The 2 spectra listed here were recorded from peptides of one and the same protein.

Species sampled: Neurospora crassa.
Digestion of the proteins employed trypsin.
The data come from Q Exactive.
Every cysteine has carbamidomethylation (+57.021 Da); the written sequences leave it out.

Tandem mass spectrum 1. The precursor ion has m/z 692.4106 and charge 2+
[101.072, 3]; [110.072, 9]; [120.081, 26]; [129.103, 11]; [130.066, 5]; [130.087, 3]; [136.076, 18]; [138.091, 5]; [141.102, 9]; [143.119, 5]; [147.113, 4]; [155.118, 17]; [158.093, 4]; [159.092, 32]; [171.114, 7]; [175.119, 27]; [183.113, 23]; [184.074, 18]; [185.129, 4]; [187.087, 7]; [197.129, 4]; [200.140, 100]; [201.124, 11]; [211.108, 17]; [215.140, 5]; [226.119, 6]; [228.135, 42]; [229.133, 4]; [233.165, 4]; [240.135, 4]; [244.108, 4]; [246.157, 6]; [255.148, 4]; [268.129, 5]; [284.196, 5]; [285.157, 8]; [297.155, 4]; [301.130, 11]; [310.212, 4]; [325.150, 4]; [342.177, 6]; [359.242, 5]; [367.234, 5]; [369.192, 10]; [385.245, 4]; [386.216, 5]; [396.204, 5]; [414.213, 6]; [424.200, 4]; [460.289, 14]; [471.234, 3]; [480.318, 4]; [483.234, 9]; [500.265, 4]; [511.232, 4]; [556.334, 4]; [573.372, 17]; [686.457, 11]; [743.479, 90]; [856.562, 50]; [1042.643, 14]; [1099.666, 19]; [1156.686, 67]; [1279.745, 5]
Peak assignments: 175.119 y1 +R, 246.157 y2 +A, 359.242 y3 +L, 460.289 y4 +T, 573.372 y5 +L, 686.457 y6 +L, 743.479 y7 +G, 856.562 y8 +L, 1042.643 y9 +W, 1099.666 y10 +G, 1156.686 y11 +G, 228.135 b2 +NL, 285.157 b3 +G, 342.177 b4 +G, 158.093 y1-NH3, 229.133 y2-NH3, 211.108 b2-NH3, 268.129 b3-NH3, 325.150 b4-NH3, 511.232 b5-NH3, 200.140 a2, 143.119 internal-LG-CO, 171.114 internal-LG, 185.129 internal-LA, 197.129 internal-LT-H2O, 215.140 internal-LT, 244.108 internal-GW, 284.196 internal-LGL, 301.130 internal-GGW, 385.245 internal-GLLT, 414.213 internal-LGGW, 159.092 imm. W
Likeliest peptide: NLGGWLGLLTLAR
Confidence: 99%

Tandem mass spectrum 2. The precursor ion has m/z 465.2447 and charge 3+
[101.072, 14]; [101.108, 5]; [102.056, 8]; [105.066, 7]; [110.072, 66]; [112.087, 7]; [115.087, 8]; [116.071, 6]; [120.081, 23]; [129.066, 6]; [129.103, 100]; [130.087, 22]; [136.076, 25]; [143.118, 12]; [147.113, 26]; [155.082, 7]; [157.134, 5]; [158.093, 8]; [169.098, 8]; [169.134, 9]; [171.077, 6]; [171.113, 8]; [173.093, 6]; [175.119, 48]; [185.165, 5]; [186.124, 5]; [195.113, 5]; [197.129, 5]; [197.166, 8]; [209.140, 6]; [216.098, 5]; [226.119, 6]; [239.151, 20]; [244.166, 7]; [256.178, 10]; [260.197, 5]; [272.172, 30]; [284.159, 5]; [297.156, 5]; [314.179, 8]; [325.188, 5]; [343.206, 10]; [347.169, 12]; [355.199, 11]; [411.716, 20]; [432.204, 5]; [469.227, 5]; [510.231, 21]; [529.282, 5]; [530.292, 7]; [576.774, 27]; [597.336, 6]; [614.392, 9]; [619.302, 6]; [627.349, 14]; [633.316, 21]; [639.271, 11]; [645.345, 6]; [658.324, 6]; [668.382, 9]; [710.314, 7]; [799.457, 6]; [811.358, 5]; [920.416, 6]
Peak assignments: 175.119 y1 +R, 411.716 y6 2+, 469.227 y7 2+ +D, 576.774 y9 2+ +SQ, 633.316 y10 2+ +L, 158.093 y1-NH3, 529.282 y4-NH3, 658.324 y5-NH3, 920.416 y7-NH3, 101.108 a1, 101.072 imm. Q, 102.056 imm. E, 112.087 imm. R-NH3, 120.081 imm. F
Likeliest peptide: KLSQDFEQSRR
Confidence: 99%

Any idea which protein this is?
General negative regulator of transcription subunit 1 (NCU04766, Q7S687).